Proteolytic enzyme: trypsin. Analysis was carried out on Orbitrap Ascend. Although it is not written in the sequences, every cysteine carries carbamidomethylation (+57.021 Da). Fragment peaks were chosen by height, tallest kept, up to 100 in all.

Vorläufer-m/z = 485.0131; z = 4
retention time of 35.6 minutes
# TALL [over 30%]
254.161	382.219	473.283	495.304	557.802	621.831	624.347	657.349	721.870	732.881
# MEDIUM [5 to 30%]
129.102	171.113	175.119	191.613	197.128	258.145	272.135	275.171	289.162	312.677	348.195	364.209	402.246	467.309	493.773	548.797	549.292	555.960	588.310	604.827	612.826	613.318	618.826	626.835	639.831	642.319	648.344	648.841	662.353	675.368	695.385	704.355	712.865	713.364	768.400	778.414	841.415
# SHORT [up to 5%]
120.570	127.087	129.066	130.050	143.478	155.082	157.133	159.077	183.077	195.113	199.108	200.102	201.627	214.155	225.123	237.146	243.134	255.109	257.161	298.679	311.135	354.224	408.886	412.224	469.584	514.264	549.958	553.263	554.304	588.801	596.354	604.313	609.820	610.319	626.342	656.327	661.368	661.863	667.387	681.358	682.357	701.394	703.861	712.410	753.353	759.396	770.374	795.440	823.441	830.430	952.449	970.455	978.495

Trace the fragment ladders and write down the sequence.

The 4+ precursor at m/z 485.0131 corresponds to a neutral mass of 1936.023 Da.

The y-ion series, read from the C-terminus, with a start of 19.018 (water plus a proton):
y1 175.119: +156.101 = R
y2 289.162: +114.043 = N
y3 402.246: +113.084 = L/I
y4 473.283: +71.037 = A
y5 588.310: +115.027 = D
y6 701.394: +113.084 = L/I
y7 830.430: +129.036 = E
Step from the final y ion to the whole peptide (MH+): 1106.60 = a gap of unknown composition

b series | from N-terminus | start H+ (1.007):
b2 254.161: +253.154 = a gap consistent with P + R
b3 382.219: +128.058 = Q
b4 495.304: +113.085 = L/I
b5 624.347: +129.043 = E
b6 695.385: +71.038 = A
b7 823.441: +128.056 = Q

Given the precursor mass, the b ion at 823.441 and the y ion at 830.430 break bonds that are 284.17 apart: a gap consistent with Q + R

That gives [253.154 Da]QLEAQ[284.17 Da]ELDALNR; these steps do not settle the rest. Each L may be isoleucine.

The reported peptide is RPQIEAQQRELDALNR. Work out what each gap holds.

- RP: calculated 253.154, observed 253.154
- QR: calculated 284.160, observed 284.17
The whole peptide comes to 1936.024 Da, against 1936.023 measured.

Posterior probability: 99%
Annotation: {"175.119": "y1", "289.162": "y2", "402.246": "y3", "201.627": "y3^2", "473.283": "y4", "237.146": "y4^2", "588.310": "y5", "701.394": "y6", "830.430": "y7", "493.773": "y8^2", "557.802": "y9^2", "621.831": "y10^2", "657.349": "y11^2", "721.870": "y12^2", "778.414": "y13^2", "254.161": "b2", "382.219": "b3", "191.613": "b3^2", "495.304": "b4", "624.347": "b5", "312.677": "b5^2", "695.385": "b6", "348.195": "b6^2", "823.441": "b7", "412.224": "b7^2", "554.304": "b9^2", "618.826": "b10^2", "675.368": "b11^2", "732.881": "b12^2", "768.400": "b13^2", "272.135": "y2-17", "548.797": "y9-18^2", "549.292": "y9-17^2", "612.826": "y10-18^2", "613.318": "y10-17^2", "648.344": "y11-18^2", "648.841": "y11-17^2", "712.865": "y12-18^2", "713.364": "y12-17^2", "364.209": "b3-18", "609.820": "b10-18^2", "610.319": "b10-17^2", "759.396": "b13-18^2", "354.224": "a3", "467.309": "a4", "596.354": "a5", "667.387": "a6", "200.102": "int AQ", "225.123": "int IE-18", "243.134": "int IE", "514.264": "int RELD"}